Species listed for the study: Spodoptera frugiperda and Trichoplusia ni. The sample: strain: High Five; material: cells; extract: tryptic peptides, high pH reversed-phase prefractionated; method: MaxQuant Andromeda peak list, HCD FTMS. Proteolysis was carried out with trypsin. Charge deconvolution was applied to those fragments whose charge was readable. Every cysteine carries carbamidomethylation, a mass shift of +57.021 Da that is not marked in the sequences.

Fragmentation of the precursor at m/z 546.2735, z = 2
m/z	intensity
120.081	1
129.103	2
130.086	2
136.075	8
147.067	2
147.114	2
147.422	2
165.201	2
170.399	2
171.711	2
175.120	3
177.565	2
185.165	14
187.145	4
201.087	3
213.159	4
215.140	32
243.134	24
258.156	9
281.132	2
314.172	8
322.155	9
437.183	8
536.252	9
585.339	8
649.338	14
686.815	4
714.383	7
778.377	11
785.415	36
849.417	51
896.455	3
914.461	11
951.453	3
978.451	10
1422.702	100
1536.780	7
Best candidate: IEAELVDM[Oxidation]R
Assignment confidence: near certain
Modified residues: oxidation on M8
Backbone bonds with an ion: 8 of 8
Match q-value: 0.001
Order taken from the database: none
Matched peaks:
  849.417 y7
  785.415 y7-CH4SO
  215.140 a2
  243.134 b2
  185.165 internal-LV-CO
  649.338 y5
  778.377 y6
  914.461 y8-CH4SO
  978.451 y8
  322.155 y2
  536.252 y4
  258.156 y2-CH4SO
  585.339 y5-CH4SO
  437.183 y3
  314.172 b3
  714.383 y6-CH4SO
  213.159 internal-LV
  201.087 internal-EA
  175.120 y1